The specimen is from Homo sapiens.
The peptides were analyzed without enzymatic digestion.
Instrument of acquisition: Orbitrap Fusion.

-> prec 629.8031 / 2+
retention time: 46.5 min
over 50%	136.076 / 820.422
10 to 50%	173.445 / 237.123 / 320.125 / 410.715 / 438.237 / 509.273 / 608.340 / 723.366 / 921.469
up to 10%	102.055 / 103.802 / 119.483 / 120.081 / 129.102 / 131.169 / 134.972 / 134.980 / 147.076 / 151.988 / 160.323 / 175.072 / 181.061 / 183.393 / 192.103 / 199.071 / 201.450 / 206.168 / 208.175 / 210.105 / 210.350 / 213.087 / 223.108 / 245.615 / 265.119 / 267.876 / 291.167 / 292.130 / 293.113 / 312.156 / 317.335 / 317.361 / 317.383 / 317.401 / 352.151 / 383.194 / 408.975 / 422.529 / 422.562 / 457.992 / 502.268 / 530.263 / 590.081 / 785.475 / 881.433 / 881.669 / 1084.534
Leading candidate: SSYTPDVAFGSK
Est. probability: 99%
Molecular formula: C56H83N13O20 | Precursor error: +3.1 ppm | Intensity explained: 79% | Bonds covered: 8 of 11 | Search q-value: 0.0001 | Protein: Sentrin-specific protease 1 (SENP1, Q9P0U3) | Species: Homo sapiens | Observed mass: 1257.592 Da
Peak assignments: 820.422 y(8) | 136.076 imm. Y | 921.469 y(9) | 509.273 y(5) | 438.237 y(4) | 320.125 b(3)-H2O | 608.340 y(6) | 410.715 y(8)^2 | 723.366 y(7) | 237.123 int YT-CO | 291.167 y(3) | 147.076 a(2) | 213.087 int PD | 265.119 int YT | 120.081 imm. F | 312.156 int PDV | 1084.534 y(10) | 383.194 int PDVA | 530.263 int PDVAF | 129.102 y(1)-H2O | 175.072 b(2) | 352.151 int SYT | 292.130 int FGS